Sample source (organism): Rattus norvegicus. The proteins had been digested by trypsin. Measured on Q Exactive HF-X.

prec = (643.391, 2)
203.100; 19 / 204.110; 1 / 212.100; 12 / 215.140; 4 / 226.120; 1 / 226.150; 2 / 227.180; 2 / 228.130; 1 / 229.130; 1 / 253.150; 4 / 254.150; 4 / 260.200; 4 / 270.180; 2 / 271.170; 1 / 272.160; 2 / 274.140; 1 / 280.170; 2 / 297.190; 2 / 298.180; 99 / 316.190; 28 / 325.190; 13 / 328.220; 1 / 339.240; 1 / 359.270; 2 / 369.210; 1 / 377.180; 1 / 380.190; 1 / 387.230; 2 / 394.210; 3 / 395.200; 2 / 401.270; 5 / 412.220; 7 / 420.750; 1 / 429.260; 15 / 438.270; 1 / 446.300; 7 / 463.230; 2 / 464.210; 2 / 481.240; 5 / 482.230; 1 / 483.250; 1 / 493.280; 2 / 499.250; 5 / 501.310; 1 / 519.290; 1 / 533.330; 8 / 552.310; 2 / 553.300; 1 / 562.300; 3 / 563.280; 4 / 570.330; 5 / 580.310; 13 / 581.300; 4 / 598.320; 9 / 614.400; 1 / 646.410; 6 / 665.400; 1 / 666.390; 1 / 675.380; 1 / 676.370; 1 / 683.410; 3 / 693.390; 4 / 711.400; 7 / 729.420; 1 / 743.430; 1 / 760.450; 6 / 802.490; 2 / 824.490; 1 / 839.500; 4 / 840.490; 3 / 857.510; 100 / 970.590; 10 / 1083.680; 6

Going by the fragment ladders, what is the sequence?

The precursor is at m/z 643.391, its charge is 2+, and its neutral mass is 1284.767 Da.

Reading from the C-terminal end, the y series starts at water plus a proton (19.018):
y2 260.200: +241.182 = perhaps K + L/I (order unknown)
y3 359.270: +99.070 = V
y4 446.300: +87.030 = S
y5 533.330: +87.030 = S
y6 646.410: +113.080 = L/I
y7 760.450: +114.040 = N
y8 857.510: +97.060 = P
y9 970.590: +113.080 = L/I
y10 1083.680: +113.090 = L/I
What is left from the last y ion to MH+: 202.09 = perhaps A + M, or C + V, or T + T (order unknown)

b-ion series, N-terminus onward, starting at 1.007 (a proton):
b2 203.100: +202.093 = perhaps A + M, or C + V, or T + T (order unknown)
b3 316.190: +113.090 = L/I
b? 840.490: +524.300 = a stretch that the mass alone does not identify

Together the steps give [202.093 Da]LLPNLSSV[241.182 Da], with each open stretch written as its mass. L is written for L/I.

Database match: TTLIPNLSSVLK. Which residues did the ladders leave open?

TT accounts for the 202.093 gap (calc. 202.095).
LK accounts for the 241.182 gap (calc. 241.179).
Total: 1284.765 Da calculated, 1284.767 Da from the precursor.

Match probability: 0.99
Fragment ions: b2 (203.100), internal TL (215.140), y2 (260.200), internal SSV (274.140), b3-H2O (298.180), b3 (316.190), internal IPN (325.190), y3 (359.270), internal PNLS (412.220), y8-NH3²⁺ (420.750), y8²⁺ (429.260), internal LIPN (438.270), y4 (446.300), internal PNLSS (499.250), y5 (533.330), internal PNLSSV (598.320), y6 (646.410), y7-NH3 (743.430), y7 (760.450), y8-H2O (839.500), b8 (840.490), y8 (857.510), y9 (970.590), y10 (1083.680)